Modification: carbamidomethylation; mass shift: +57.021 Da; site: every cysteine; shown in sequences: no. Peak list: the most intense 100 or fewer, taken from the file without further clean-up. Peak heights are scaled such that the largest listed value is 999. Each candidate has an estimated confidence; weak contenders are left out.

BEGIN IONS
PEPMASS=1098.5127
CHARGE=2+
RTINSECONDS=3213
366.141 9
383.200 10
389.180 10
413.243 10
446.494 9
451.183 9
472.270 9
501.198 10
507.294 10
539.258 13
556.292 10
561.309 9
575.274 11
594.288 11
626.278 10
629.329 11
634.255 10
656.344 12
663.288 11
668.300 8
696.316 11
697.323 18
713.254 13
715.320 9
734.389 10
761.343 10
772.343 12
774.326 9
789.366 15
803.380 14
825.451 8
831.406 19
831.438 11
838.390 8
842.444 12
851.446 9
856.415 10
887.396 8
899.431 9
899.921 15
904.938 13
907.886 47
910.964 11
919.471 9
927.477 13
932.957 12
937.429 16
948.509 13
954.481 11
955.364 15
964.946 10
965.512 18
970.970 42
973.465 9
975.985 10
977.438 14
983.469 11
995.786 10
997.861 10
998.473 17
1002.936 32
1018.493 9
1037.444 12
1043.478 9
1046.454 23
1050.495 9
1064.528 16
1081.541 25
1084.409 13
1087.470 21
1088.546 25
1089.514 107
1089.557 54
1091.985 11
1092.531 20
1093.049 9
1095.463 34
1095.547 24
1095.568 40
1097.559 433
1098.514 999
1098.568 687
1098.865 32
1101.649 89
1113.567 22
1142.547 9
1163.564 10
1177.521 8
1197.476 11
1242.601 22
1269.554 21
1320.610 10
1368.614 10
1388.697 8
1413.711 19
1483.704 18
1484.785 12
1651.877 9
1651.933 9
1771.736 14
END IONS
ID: ENKIDDLVSEDLEGSEFEK (high, 90%)
Modifications: none
Molecular formula: C93H146N22O39
Calculated monoisotopic mass: 2195.0118 Da
Share of listed intensity explained: 33%
Bonds covered: 5 of 18
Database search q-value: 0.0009
Observed mass: 2195.011 Da
Residues the ladder does not order: E1-D6, S9-E13, G14-E16, F17-K19
Matched peaks:
ion	m/z
y11-H2O^2	626.278
y6	696.316
b6-H2O	697.323
b6	715.320
b16^2	887.396
b8	927.477
precursor-H2O^2	1089.514
precursor^2	1098.514
y11	1269.554
y12	1368.614
b13-NH3	1483.704

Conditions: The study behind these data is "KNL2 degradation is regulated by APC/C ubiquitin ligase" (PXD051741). The sample was taken from Arabidopsis thaliana. Sample details: extract: IgG bead affinity purification, in-gel tryptic digest. Cleaved with trypsin. Run on maXis.